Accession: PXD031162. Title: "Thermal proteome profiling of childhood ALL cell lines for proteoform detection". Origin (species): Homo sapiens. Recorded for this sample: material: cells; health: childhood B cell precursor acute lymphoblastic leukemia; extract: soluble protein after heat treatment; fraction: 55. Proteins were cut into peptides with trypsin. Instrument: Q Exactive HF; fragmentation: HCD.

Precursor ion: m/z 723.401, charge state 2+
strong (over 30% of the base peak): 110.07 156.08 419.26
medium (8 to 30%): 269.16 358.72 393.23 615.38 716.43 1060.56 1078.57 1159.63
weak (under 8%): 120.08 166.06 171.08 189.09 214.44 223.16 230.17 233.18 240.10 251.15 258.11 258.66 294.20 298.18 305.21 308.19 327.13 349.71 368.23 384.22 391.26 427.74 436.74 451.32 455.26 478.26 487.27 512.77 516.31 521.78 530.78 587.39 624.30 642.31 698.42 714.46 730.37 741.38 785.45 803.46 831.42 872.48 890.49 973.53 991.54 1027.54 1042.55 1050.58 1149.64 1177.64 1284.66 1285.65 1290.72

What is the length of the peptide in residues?
11 residues in total.

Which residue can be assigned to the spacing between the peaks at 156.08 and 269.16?
The gap amounts to 113.08; the matching residue is leucine or isoleucine (L/I) at residue mass 113.08.

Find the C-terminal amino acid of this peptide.
H, histidine.

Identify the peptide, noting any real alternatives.
(+304.21)-NPVTSSTSVLH (99%)

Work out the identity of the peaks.
imm H at 110.07, y1 at 156.08, internal-TS-H2O at 171.08, internal-TS at 189.09, y2-H2O at 251.15, y2 at 269.16, internal-PVT at 298.18, tag ion at 305.21, y3 at 368.23, a1 at 391.26, b1 at 419.26, y4 at 455.26, b2 at 516.31, a3 at 587.39, b3 at 615.38, b4-H2O at 698.42, b4 at 716.43, y7 at 730.37, b5-H2O at 785.45, b5 at 803.46, y8 at 831.42, b6-H2O at 872.48, b6 at 890.49, b7-H2O at 973.53, b7 at 991.54, y10 at 1027.54, a8 at 1050.58, b8-H2O at 1060.56, b8 at 1078.57, a9 at 1149.64, b9-H2O at 1159.63, b9 at 1177.64, b10 at 1290.72